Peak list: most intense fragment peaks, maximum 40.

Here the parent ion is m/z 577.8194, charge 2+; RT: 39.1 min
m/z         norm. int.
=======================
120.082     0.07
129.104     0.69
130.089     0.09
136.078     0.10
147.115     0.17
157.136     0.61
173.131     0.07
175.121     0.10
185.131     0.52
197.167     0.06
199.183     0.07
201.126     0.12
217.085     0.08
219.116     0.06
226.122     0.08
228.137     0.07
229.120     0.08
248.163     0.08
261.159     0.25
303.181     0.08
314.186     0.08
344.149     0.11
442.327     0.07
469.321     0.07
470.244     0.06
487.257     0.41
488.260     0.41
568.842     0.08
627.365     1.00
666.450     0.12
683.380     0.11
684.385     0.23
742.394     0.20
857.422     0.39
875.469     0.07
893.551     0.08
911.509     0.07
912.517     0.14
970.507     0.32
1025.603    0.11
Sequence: ALLDDPQVQR
Est. probability: 99%
Other contenders: none
Modified residues: none; Elemental formula: C49H83N15O17; Calculated mass: 1153.6091 Da; Matched intensity: 50%; Cleavages seen: 6 of 9; Protein match: biotin carboxylase (C122C_0889, A0A9Q3SXG6); Location: 425-434; Observed mass: 1153.624 Da
Labelled peaks: a2 (157.136) | y1 (175.121) | b2 (185.131) | LD-CO internal (201.126) | PQ internal (226.122) | QV internal (228.137) | LD internal (229.120) | y2 (303.181) | y5^2+ (314.186) | LDD internal (344.149) | y5 (627.365) | y6 (742.394) | y7 (857.422) | y8 (970.507)

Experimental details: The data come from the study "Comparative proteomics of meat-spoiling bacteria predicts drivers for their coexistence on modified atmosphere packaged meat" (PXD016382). The sample: material: bacterial cells; medium: meat simulation medium; time: exponential growth phase. Enzyme used for proteolysis: trypsin. Acquisition details: instrument Q Exactive HF-X, fragmentation HCD.